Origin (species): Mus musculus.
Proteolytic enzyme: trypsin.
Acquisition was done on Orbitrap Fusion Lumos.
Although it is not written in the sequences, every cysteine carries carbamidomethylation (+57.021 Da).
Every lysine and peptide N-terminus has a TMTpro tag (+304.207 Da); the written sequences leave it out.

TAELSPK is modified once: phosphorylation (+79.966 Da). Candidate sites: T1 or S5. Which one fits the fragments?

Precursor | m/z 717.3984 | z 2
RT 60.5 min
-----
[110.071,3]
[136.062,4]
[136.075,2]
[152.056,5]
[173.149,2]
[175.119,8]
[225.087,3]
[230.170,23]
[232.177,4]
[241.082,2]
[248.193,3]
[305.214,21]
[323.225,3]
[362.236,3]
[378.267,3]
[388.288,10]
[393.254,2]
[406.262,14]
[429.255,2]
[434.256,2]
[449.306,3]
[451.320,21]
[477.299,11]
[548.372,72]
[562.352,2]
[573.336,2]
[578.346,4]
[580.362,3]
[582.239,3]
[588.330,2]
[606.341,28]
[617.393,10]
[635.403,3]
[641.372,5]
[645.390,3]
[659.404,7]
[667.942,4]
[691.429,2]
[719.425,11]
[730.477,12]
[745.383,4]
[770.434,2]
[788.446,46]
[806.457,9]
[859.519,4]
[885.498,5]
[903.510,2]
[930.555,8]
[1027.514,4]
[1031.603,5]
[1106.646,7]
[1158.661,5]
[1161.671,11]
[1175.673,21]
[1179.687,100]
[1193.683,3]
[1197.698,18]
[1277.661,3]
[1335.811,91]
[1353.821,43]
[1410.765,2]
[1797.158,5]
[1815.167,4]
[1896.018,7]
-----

Looking at b_1 at 406.262, b_3 at 606.341 and b_4 at 719.425, the match is with S5, not with T1. TAELS(ph)PK, modified at S5.

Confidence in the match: 99%
Annotated peaks: 548.372 is y_2; 788.446 is b_5-H3PO4; 606.341 is b_3; 451.320 is y_1; 305.214 is cleaved tag; 406.262 is b_1; 730.477 is y_4-H3PO4; 719.425 is b_4; 477.299 is b_2; 617.393 is y_3-H3PO4; 930.555 is y_6-H3PO4; 885.498 is b_6-H3PO4; 578.346 is a_3; 859.519 is y_5-H3PO4; 378.267 is a_1; 449.306 is a_2; 588.330 is b_3-H2O; 691.429 is a_4